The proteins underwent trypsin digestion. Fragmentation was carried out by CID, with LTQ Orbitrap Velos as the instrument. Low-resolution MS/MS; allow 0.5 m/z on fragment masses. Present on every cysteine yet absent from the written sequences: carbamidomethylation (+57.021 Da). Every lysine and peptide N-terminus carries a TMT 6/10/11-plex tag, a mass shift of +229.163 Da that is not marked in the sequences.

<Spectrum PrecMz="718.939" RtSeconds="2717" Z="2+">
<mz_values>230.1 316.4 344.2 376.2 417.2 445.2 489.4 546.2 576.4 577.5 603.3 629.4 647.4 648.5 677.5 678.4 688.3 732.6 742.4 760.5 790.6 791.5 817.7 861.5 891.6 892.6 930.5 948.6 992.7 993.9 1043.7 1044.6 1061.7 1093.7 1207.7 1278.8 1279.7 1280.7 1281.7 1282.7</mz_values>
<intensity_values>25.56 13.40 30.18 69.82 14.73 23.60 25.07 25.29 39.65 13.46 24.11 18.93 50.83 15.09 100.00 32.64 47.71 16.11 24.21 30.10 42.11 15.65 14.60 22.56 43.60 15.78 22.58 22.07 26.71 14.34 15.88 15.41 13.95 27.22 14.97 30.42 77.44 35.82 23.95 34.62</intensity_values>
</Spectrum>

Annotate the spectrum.
344.2 b1; 376.2 y1; 417.2 a2; 445.2 b2; 489.4 y2; 546.2 b3; 576.4 y3; 577.5 y3 M+1; 629.4 b4-H2O; 647.4 b4; 648.5 b4 M+1; 677.5 y4; 678.4 y4 M+1; 742.4 b5-H2O; 760.5 b5; 790.6 y5; 791.5 y5 M+1; 861.5 b6; 891.6 y6; 892.6 y6 M+1; 930.5 b7-H2O; 948.6 b7; 992.7 y7; 1043.7 b8-H2O; 1061.7 b8; 1093.7 y8

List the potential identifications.
NTTTITSIK
Probability correct: 0.99

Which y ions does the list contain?
y1, y2, y3, y4, y5, y6, y7 and y8.